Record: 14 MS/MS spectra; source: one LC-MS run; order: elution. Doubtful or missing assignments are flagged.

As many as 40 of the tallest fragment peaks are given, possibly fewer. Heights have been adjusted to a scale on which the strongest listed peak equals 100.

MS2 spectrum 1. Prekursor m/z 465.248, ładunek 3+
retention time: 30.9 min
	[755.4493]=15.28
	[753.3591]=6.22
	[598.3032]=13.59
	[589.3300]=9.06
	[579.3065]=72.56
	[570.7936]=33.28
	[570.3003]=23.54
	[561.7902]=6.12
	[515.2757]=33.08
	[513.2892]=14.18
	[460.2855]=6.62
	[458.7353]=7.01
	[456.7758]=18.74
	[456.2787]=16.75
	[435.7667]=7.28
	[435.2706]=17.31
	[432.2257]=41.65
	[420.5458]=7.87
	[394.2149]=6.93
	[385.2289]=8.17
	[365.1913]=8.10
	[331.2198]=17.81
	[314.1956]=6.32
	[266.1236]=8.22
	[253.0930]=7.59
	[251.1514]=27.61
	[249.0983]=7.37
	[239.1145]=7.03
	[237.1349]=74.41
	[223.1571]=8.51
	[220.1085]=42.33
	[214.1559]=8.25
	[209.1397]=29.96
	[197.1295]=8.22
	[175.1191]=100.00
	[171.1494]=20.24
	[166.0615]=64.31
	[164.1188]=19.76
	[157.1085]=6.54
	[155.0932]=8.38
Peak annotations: [(175.1191, "y1 +R"), (331.2198, "y2 +R"), (394.2149, "y6++"), (458.7353, "y7++ +E"), (515.2757, "y8++ +L"), (579.3065, "y9++ +Q"), (432.2257, "y10+++ +H"), (237.1349, "b2 +VH"), (365.1913, "b3 +Q"), (157.1085, "y1-H2O"), (314.1956, "y2-NH3"), (385.2289, "y3-NH3"), (513.2892, "y4-NH3"), (570.3003, "y9-H2O++"), (570.7936, "y9-NH3++"), (209.1397, "a2"), (266.1236, "int. HQ")]
Leading candidate: VHQLEQEQARR
Assignment confidence: confident, 99%
Chemical formula: C57H96N22O19
Backbone bonds with an ion: 7 of 10

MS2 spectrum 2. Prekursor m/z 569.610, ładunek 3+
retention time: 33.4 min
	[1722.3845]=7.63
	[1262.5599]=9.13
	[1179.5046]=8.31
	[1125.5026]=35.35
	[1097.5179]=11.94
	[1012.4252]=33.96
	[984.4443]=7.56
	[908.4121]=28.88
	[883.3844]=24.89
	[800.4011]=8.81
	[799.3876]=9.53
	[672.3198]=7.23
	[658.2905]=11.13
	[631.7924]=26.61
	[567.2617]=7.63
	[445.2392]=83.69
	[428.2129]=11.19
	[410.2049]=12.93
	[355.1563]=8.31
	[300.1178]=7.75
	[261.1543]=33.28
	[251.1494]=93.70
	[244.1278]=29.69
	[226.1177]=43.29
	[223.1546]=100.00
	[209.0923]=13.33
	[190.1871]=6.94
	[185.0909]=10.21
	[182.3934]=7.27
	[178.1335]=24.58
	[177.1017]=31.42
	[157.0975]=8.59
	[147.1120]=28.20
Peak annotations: [(147.1120, "y1 +K"), (261.1543, "y2 +N"), (445.2392, "y4 +PS"), (799.3876, "y7 +PQE"), (251.1494, "b2 +HL"), (908.4121, "b7"), (567.2617, "b9++ +PQ"), (1262.5599, "b10 +E"), (631.7924, "b10++"), (244.1278, "y2-NH3"), (428.2129, "y4-NH3"), (223.1546, "a2"), (157.0975, "int. PS-CO"), (185.0909, "int. PS"), (226.1177, "int. PQ"), (355.1563, "int. EPQ")]
Leading candidate: HLEQRDEPQEPSNK
Assignment confidence: probable, 90%
Chemical formula: C70H111N23O27
Backbone bonds with an ion: 6 of 13

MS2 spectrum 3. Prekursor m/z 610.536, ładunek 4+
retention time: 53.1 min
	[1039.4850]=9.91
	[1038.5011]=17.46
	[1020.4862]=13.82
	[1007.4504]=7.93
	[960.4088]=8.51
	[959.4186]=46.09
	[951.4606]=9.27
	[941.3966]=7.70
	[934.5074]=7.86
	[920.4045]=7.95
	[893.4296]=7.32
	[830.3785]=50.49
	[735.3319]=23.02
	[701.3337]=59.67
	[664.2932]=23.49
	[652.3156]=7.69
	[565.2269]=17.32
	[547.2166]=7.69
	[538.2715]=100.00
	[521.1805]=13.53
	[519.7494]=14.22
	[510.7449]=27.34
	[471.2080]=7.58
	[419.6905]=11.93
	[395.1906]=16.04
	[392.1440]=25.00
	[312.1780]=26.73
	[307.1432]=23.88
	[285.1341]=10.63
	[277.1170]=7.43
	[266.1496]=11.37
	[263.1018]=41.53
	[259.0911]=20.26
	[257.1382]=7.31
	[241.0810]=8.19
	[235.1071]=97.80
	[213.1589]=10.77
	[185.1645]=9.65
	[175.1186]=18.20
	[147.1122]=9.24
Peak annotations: [(147.1122, "y1 +K"), (307.1432, "y2 +C[Carbamidomethyl]"), (565.2269, "y4 +EE"), (664.2932, "y5 +V"), (735.3319, "y6 +A"), (920.4045, "y8 +GQ"), (1007.4504, "y9 +S"), (419.6905, "b7++"), (951.4606, "b8 +I"), (1038.5011, "b9 +S"), (519.7494, "b9++"), (652.3156, "b12++ +PPA"), (547.2166, "y4-H2O"), (1020.4862, "b9-H2O"), (510.7449, "b9-H2O++"), (266.1496, "int. PPA"), (395.1906, "int. PPAE")]
Leading candidate: REQSHAEISPPAESGQAVEEC[Carbamidomethyl]K
Assignment confidence: confident, 99%
Chemical formula: C99H159N31O39S
Backbone bonds with an ion: 11 of 21

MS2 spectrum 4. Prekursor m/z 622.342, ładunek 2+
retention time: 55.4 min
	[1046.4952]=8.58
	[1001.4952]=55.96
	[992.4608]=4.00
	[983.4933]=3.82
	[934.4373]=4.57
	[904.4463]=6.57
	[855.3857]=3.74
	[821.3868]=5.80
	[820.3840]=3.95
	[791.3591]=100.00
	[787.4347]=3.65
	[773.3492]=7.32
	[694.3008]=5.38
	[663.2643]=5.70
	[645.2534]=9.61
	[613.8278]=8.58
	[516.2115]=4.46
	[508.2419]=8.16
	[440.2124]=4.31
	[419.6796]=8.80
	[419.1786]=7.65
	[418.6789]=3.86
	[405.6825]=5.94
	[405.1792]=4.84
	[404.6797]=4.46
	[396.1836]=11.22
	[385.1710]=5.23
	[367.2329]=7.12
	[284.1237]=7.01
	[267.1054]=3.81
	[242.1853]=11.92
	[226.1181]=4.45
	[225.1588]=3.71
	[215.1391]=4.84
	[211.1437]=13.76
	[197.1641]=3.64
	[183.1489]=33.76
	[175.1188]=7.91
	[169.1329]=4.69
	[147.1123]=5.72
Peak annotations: [(175.1188, "y1 +R"), (613.8278, "parent-NH3++")]
Leading candidate: RELNEVLQSR
Assignment confidence: possible, 60%

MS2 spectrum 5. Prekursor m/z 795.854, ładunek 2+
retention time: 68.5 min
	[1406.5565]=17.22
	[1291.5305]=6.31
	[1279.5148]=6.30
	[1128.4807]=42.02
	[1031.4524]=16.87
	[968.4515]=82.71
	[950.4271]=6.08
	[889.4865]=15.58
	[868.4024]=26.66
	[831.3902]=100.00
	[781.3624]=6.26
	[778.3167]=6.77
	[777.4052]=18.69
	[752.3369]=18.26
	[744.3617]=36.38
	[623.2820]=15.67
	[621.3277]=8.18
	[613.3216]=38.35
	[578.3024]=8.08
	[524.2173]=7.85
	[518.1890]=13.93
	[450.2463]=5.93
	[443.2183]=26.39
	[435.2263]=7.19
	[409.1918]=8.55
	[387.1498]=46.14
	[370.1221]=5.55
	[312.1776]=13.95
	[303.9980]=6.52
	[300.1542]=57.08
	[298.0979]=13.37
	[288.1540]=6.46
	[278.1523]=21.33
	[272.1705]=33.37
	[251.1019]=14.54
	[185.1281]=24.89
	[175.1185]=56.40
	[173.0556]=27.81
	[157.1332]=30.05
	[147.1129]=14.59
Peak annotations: [(175.1185, "y1 +R"), (312.1776, "y2 +H"), (443.2183, "y3 +M"), (613.3216, "y5 +GI"), (744.3617, "y6 +M"), (831.3902, "y7 +S"), (968.4515, "y8 +H"), (1128.4807, "y9 +C[Carbamidomethyl]"), (1291.5305, "y10 +Y"), (1406.5565, "y11 +D"), (185.1281, "b2 +AL"), (300.1542, "b3 +D"), (1279.5148, "b11"), (950.4271, "y8-H2O"), (157.1332, "a2"), (298.0979, "int. C[Carbamidomethyl]H")]
Leading candidate: ALDYC[Carbamidomethyl]HSMGIMHR
Assignment confidence: confident, 99%
Chemical formula: C66H103N21O19S3
Backbone bonds with an ion: 10 of 12

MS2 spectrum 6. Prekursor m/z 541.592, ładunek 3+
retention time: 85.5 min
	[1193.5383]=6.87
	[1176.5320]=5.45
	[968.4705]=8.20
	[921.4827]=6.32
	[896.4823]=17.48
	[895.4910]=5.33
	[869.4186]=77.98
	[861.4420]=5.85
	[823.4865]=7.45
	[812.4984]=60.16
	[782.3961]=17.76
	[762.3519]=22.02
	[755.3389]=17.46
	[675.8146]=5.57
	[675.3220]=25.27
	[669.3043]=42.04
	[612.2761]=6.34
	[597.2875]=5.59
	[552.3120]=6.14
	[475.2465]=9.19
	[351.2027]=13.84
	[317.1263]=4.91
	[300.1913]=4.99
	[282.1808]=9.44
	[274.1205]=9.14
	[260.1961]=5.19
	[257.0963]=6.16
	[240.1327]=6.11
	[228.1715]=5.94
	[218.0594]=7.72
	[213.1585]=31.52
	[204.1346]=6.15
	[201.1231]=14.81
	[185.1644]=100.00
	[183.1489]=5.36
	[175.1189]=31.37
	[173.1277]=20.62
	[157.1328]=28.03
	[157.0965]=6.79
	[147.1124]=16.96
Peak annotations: [(175.1189, "y1 +R"), (475.2465, "y8++"), (1193.5383, "y10 +ED"), (597.2875, "y10++"), (675.3220, "y12++ +GV"), (755.3389, "y13++ +C[Carbamidomethyl]"), (274.1205, "b2 +IC[Carbamidomethyl]"), (762.3519, "y6-NH3"), (1176.5320, "y10-NH3")]
Leading candidate: IC[Carbamidomethyl]GVEDAVSEMTRR
Assignment confidence: probable, 90%
Chemical formula: C64H111N21O24S2
Backbone bonds with an ion: 5 of 13

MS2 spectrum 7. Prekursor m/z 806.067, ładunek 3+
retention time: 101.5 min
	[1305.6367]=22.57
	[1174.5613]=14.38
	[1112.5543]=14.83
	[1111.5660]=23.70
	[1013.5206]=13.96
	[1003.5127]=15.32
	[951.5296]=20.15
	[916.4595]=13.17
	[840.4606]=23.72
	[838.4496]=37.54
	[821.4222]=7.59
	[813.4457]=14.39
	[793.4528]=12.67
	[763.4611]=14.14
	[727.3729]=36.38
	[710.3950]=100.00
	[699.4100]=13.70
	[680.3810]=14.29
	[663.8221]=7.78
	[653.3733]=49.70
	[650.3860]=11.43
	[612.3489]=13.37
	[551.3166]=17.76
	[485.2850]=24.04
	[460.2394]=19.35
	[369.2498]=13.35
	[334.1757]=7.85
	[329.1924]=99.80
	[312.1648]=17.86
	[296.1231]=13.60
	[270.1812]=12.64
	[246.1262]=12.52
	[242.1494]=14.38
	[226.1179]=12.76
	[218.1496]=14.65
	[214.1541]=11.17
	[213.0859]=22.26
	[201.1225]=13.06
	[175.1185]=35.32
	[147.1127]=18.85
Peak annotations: [(175.1185, "y1 +R"), (329.1924, "y3 +PG"), (485.2850, "y5 +GV"), (653.3733, "y7 +PA"), (710.3950, "y8 +G"), (838.4496, "y9 +Q"), (951.5296, "y10 +L"), (1111.5660, "y11 +C[Carbamidomethyl]"), (612.3489, "b5"), (727.3729, "b6 +D"), (840.4606, "b7 +L"), (1003.5127, "b8 +Y"), (1305.6367, "b11 +NGM"), (312.1648, "y3-NH3"), (821.4222, "y9-NH3"), (1112.5543, "b21-H2O++"), (214.1541, "int. LQ-CO"), (226.1179, "int. GPA"), (242.1494, "int. LQ")]
Leading candidate: QREVVDLYNGMC[Carbamidomethyl]LQGPAGVPGR
Assignment confidence: confident, 99%
Chemical formula: C102H166N32O32S2
Backbone bonds with an ion: 12 of 21

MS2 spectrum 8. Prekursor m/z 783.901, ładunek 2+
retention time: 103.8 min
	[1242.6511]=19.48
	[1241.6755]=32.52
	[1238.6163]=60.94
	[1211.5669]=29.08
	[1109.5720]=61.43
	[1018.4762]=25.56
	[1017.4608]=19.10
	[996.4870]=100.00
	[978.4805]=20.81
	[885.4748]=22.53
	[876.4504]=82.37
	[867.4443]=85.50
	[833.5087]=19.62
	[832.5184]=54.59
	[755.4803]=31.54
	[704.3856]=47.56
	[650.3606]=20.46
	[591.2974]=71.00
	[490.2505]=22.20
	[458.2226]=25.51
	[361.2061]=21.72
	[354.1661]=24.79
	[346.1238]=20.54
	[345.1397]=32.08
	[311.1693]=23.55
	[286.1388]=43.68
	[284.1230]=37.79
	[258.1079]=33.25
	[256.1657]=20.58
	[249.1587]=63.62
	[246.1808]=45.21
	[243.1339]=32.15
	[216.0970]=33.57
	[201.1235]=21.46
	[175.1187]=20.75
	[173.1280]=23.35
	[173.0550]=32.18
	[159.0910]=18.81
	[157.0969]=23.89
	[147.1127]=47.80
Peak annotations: [(147.1127, "y1 +K"), (246.1808, "y2 +V"), (361.2061, "y3 +D"), (490.2505, "y4 +E"), (591.2974, "y5 +T"), (704.3856, "y6 +L"), (867.4443, "y7 +Y"), (996.4870, "y8 +E"), (1109.5720, "y9 +L"), (1238.6163, "y10 +E"), (201.1235, "b2 +LS"), (458.2226, "b4 +QE"), (978.4805, "y8-H2O"), (311.1693, "b3-H2O"), (173.1280, "a2"), (216.0970, "int. SQ"), (243.1339, "int. EL"), (258.1079, "int. QE"), (345.1397, "int. SQE"), (346.1238, "int. TED")]
Leading candidate: LSQELEYLTEDVK
Assignment confidence: confident, 99%
Chemical formula: C69H111N15O26
Backbone bonds with an ion: 11 of 12

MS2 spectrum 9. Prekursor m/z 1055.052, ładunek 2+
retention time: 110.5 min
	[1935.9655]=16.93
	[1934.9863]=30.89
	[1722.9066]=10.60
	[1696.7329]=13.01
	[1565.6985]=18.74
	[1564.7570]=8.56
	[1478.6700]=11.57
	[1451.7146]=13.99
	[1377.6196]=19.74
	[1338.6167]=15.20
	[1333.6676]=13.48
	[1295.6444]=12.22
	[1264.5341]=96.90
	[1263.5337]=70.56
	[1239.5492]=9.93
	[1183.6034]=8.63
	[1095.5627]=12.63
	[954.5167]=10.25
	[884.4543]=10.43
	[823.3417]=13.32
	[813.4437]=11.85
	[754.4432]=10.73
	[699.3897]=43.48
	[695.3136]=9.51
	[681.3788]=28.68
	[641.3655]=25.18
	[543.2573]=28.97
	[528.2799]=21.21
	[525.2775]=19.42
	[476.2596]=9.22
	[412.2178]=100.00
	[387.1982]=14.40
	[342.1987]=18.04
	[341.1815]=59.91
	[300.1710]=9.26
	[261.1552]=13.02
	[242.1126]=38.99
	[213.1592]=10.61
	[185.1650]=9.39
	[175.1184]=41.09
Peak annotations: [(175.1184, "y1 +R"), (387.1982, "y3 +PD"), (699.3897, "y6 +VGR"), (884.4543, "y15++"), (213.1592, "b2 +LV"), (342.1987, "b3 +E"), (528.2799, "b4 +W"), (641.3655, "b5 +I"), (754.4432, "b6 +I"), (1722.9066, "b15"), (1934.9863, "b17 +PD"), (681.3788, "y6-H2O"), (1239.5492, "y11-NH3"), (1338.6167, "y12-NH3"), (1451.7146, "y13-NH3"), (185.1650, "a2"), (525.2775, "int. PDVGR")]
Leading candidate: LVEWIIVQC[Carbamidomethyl]GPDVGRPDR
Assignment confidence: probable, 90%
Chemical formula: C93H149N27O27S
Backbone bonds with an ion: 8 of 17

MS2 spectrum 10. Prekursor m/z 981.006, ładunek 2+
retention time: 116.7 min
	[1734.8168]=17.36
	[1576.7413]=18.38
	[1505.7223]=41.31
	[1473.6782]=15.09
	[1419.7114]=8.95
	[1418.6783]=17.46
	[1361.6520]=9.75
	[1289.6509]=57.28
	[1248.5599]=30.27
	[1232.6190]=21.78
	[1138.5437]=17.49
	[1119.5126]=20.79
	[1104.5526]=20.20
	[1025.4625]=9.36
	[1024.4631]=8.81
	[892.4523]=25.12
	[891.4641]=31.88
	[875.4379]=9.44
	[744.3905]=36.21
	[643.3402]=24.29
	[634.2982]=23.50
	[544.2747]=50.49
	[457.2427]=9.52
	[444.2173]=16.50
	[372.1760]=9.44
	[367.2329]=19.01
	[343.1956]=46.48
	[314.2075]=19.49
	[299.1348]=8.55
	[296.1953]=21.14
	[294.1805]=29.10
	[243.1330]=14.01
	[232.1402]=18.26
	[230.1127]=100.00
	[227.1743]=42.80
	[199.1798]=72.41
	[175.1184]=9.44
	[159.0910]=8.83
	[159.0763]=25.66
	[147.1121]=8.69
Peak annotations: [(147.1121, "y1 +K"), (294.1805, "y2 +F"), (457.2427, "y3 +Y"), (544.2747, "y4 +S"), (643.3402, "y5 +V"), (744.3905, "y6 +T"), (891.4641, "y7 +F"), (1104.5526, "y9 +NV"), (1232.6190, "y11 +GA"), (1289.6509, "y12 +G"), (1418.6783, "y13 +E"), (1505.7223, "y14 +S"), (1576.7413, "y15 +A"), (1734.8168, "y17 +SA"), (227.1743, "b2 +II"), (314.2075, "b3 +S"), (296.1953, "b3-H2O"), (367.2329, "b4-H2O"), (199.1798, "a2"), (159.0763, "int. SA"), (230.1127, "int. SAA"), (343.1956, "int. ISAA")]
Leading candidate: IISAASEGGANVFTVSYFK
Assignment confidence: confident, 99%
Chemical formula: C90H137N21O28
Backbone bonds with an ion: 15 of 18

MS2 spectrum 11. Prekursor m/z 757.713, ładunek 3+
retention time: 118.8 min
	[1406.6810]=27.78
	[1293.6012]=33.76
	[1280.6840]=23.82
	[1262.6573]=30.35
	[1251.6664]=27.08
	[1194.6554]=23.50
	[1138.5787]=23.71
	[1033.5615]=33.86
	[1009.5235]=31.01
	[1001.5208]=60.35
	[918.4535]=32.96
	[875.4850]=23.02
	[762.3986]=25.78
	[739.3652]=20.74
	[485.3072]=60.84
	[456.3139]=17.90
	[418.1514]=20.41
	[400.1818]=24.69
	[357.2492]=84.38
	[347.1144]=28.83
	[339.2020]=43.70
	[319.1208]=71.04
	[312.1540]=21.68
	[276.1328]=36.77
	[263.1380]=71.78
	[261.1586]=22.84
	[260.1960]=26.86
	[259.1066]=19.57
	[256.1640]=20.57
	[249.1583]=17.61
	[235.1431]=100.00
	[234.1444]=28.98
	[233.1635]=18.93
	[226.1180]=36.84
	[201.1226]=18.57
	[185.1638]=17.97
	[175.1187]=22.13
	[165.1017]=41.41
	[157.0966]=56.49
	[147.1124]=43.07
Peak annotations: [(147.1124, "y1 +K"), (918.4535, "y8"), (1293.6012, "y11 +NNF"), (1406.6810, "y12 +I"), (276.1328, "b2 +FQ"), (259.1066, "b2-NH3")]
Leading candidate: FQESLFIINNFANSDRPMK
Assignment confidence: probable, 90%
Chemical formula: C102H155N27O30S
Backbone bonds with an ion: 5 of 18

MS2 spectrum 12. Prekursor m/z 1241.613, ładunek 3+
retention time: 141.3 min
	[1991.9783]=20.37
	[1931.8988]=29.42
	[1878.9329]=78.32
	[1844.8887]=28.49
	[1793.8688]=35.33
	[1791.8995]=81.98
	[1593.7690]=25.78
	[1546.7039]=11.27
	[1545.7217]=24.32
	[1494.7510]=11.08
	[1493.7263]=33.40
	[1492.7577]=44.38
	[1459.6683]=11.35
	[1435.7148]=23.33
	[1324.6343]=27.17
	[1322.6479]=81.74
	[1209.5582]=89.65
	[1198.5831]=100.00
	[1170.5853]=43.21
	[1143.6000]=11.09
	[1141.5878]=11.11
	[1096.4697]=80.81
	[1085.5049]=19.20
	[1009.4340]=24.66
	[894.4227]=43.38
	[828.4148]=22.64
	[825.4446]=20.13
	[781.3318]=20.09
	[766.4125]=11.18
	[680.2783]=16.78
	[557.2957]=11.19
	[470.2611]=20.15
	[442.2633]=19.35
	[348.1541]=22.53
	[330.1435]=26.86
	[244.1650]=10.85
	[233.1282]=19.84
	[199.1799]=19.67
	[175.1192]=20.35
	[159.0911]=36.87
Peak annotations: [(175.1192, "y1 +R"), (680.2783, "y5"), (781.3318, "y6 +T"), (894.4227, "y7 +L"), (1009.4340, "y8 +D"), (1096.4697, "y9 +S"), (1209.5582, "y10 +I"), (1322.6479, "y11 +I"), (1435.7148, "y12 +I"), (1492.7577, "y13 +G"), (1593.7690, "y14 +T"), (1791.8995, "y16 +PT"), (1878.9329, "y17 +S"), (1991.9783, "y18 +I"), (557.2957, "b6"), (828.4148, "b8 +RD"), (1085.5049, "b10 +PC[Carbamidomethyl]"), (1198.5831, "b11 +L"), (1545.7217, "b14 +PYS"), (1844.8887, "b16 +WI"), (1931.8988, "b17 +S"), (199.1799, "a2"), (1170.5853, "a11"), (330.1435, "int. PYS-H2O"), (348.1541, "int. PYS"), (470.2611, "int. PTTGI"), (159.0911, "imm. W")]
Leading candidate: IIGDGTRDPC[Carbamidomethyl]LPYSWISPTTGIIISDLTMEMNR
Assignment confidence: confident, 99%
Chemical formula: C162H260N42O52S3
Backbone bonds with an ion: 19 of 32

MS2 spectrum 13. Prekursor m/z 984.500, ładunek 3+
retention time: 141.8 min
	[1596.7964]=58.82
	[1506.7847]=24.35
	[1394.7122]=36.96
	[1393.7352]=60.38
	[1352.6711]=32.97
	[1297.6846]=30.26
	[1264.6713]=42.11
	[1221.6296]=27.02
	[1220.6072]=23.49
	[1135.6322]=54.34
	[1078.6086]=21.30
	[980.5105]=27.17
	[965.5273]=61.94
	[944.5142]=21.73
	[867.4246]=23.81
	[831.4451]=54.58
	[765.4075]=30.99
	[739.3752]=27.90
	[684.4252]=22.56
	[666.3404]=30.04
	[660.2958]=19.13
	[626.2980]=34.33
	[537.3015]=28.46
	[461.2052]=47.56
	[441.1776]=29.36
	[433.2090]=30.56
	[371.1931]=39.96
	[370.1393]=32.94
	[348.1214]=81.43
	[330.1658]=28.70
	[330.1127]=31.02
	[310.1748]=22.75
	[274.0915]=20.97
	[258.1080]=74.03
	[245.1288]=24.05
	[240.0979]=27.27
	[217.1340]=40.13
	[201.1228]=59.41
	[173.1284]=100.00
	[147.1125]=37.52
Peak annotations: [(147.1125, "y1 +K"), (626.2980, "y5"), (739.3752, "y6 +L"), (867.4246, "y7 +Q"), (980.5105, "y8 +L"), (1297.6846, "y11 +GFI"), (201.1228, "b2 +TV"), (173.1284, "a2")]
Leading candidate: TVQSLAC[Carbamidomethyl]LEEADHTVGFILQLSNFMK
Assignment confidence: probable, 90%
Chemical formula: C130H207N33O41S2
Backbone bonds with an ion: 7 of 25

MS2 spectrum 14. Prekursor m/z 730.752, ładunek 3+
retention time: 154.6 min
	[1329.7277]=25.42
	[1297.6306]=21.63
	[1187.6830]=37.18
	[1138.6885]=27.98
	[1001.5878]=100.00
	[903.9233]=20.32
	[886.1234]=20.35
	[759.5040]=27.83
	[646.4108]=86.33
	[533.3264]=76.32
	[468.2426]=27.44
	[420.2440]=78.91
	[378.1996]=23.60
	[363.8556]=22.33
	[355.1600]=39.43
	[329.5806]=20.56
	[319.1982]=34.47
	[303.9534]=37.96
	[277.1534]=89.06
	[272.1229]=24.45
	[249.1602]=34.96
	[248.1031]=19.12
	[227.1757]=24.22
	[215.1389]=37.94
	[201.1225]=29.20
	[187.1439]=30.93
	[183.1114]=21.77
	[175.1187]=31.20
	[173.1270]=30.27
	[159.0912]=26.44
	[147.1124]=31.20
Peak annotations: [(147.1124, "y1 +K"), (319.1982, "y3 +AT"), (420.2440, "y4 +T"), (533.3264, "y5 +L"), (646.4108, "y6 +L"), (1001.5878, "y9 +NQL"), (1187.6830, "y11 +SV"), (272.1229, "b3 +DGV"), (355.1600, "b4-H2O"), (468.2426, "b5-H2O"), (173.1270, "int. VT-CO"), (183.1114, "int. VT-H2O"), (187.1439, "int. TL-CO"), (201.1225, "int. VT"), (215.1389, "int. TL"), (227.1757, "int. LL"), (249.1602, "int. LY-CO"), (277.1534, "int. LY"), (378.1996, "int. TLY")]
Leading candidate: DGVTLYLLQSVNQLLLTATK
Assignment confidence: probable, 90%
Chemical formula: C99H168N24O31
Backbone bonds with an ion: 8 of 19

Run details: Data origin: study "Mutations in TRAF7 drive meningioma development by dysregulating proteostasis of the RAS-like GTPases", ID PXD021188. The sample is from Homo sapiens. Conditions of this sample: material: primary meningeal cells; extract: tryptic digest, total proteome. Enzyme used for proteolysis: trypsin. Instrument for these spectra: Q Exactive HF.